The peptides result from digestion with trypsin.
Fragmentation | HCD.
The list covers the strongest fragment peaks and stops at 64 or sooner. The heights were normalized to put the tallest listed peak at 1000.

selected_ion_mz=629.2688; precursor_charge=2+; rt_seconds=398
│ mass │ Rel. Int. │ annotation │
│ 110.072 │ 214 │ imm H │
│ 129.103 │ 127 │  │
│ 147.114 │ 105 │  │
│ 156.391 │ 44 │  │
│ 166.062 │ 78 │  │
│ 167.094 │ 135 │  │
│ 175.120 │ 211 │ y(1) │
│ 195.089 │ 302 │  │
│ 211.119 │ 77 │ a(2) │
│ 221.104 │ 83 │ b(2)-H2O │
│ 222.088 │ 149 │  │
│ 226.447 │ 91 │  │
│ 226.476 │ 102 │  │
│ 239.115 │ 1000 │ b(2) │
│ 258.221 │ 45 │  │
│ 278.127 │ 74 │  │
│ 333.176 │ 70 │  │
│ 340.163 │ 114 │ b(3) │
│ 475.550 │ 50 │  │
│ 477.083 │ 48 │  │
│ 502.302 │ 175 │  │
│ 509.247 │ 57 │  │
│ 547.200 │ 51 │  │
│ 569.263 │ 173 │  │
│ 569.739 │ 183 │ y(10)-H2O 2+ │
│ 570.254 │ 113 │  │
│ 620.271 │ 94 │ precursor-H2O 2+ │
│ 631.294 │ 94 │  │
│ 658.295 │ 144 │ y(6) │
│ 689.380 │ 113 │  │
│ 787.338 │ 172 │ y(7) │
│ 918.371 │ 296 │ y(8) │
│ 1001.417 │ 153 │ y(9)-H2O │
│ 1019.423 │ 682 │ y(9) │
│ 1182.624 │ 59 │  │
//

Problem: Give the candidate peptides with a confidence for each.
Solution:
#1 THTMEGSSHDR (99%)